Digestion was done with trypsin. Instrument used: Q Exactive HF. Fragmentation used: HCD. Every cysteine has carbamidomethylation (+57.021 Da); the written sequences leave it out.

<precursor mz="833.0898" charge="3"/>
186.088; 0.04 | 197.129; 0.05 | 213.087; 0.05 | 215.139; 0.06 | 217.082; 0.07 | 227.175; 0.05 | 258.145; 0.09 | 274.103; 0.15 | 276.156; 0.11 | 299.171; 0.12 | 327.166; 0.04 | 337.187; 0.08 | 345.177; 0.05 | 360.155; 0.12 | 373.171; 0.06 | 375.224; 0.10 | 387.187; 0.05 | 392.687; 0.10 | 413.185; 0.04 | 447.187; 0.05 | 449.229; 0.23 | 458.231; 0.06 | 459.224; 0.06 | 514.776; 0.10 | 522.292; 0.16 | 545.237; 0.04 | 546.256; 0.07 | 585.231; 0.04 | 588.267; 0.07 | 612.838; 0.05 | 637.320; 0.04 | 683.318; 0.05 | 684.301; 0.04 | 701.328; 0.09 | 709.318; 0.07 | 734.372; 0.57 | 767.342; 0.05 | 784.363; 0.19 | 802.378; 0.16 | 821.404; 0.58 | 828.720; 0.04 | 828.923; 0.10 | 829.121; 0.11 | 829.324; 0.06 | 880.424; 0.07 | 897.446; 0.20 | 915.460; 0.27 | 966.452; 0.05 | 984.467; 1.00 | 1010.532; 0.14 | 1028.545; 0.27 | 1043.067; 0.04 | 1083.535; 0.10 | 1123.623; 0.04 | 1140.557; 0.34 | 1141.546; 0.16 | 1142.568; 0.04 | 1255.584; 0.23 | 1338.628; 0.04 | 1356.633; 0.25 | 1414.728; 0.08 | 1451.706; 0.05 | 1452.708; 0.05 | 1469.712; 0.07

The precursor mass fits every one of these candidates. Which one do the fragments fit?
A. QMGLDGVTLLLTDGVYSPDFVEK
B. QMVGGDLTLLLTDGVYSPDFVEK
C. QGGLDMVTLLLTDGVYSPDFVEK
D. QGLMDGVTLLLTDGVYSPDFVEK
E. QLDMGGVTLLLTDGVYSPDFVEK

Answer: D

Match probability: 99%
Fragment annotation: 276.16 (y2), 375.22 (y3), 522.29 (y4), 637.32 (y5), 734.37 (y6), 821.40 (y7), 984.47 (y8), 1083.54 (y9), 1140.56 (y10), 1255.58 (y11), 1356.63 (y12), 1469.71 (y13), 186.09 (b2), 299.17 (b3), 545.24 (b5), 701.33 (b7), 802.38 (b8), 915.46 (b9), 1028.55 (b10), 1414.73 (b14), 258.15 (y2-H2O), 966.45 (y8-H2O), 1338.63 (y12-H2O), 1451.71 (y13-H2O), 413.19 (b4-NH3), 585.23 (b6-NH3), 683.32 (b7-H2O), 684.30 (b7-NH3), 784.36 (b8-H2O), 897.45 (b9-H2O), 1010.53 (b10-H2O), 1123.62 (b11-H2O), 197.13 (internal-TL-H2O), 213.09 (internal-PD), 215.14 (internal-TL), 217.08 (internal-TD), 227.18 (internal-LL), 274.10 (internal-TDG), 360.16 (internal-PDF), 373.17 (internal-DGVT), 387.19 (internal-LTDG), 447.19 (internal-SPDF), 459.22 (internal-PDFV), 588.27 (internal-PDFVE), 1452.71 (y13-H2O isotope)